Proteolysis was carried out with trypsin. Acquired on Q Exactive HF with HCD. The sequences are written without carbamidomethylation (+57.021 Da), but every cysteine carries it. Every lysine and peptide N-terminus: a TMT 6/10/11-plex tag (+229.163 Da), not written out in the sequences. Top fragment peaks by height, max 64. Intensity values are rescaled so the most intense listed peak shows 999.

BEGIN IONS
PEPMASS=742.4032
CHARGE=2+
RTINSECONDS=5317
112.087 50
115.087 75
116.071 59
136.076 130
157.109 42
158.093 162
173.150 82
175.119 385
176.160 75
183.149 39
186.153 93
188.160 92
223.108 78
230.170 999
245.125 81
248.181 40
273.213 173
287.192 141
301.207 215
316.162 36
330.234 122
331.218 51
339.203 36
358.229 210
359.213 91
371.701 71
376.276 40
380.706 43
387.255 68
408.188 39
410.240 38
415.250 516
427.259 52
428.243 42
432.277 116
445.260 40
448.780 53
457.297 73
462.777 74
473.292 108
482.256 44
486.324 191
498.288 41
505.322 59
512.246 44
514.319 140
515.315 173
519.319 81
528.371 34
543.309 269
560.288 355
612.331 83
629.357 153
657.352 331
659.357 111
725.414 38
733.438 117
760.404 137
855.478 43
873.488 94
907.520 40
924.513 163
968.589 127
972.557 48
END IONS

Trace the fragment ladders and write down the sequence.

The precursor m/z of 742.4032 at charge 2+ translates to a neutral mass of 1482.792 Da.

y series | from C-terminus | start H2O + H+ (19.018):
y1 175.119: +156.101 = R
y? 512.246: +337.127 = residues left unassigned
y? 924.513: +412.267 = residues left unassigned
What remains between the final y ion and the whole peptide (MH+)? 559.29 = residues left unassigned

b ions: N-terminus first, starting mass one proton (1.007):
b1 301.207: +300.200 = A with the terminal +229.16
b2 358.229: +57.022 = G
b3 445.260: +87.031 = S
b4 560.288: +115.028 = D
b5 659.357: +99.069 = V
b6 760.404: +101.047 = T
b7 873.488: +113.084 = L/I
b8 972.557: +99.069 = V

So far the sequence reads AGSDVTLV{337.127}R, with masses in place of the unread parts. Read L as L or I.

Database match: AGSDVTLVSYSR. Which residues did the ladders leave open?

The gap of 337.127 is SYS, calculated 337.127.
Calculated mass 1482.788 Da; observed 1482.792 Da.

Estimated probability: 99%
Peak annotations: {"y1": 175.119, "y4": 512.246, "y8": 924.513, "b1": 301.207, "b2": 358.229, "b3": 445.260, "b4": 560.288, "b5": 659.357, "b6": 760.404, "b7": 873.488, "b8": 972.557, "y1-H2O": 157.109, "y1-NH3": 158.093, "y2-NH3": 245.125, "y3-NH3": 408.188, "b7-H2O": 855.478, "a1": 273.213, "a2": 330.234, "imm. R-NH3": 112.087, "imm. Y": 136.076, "tag ion": 230.170}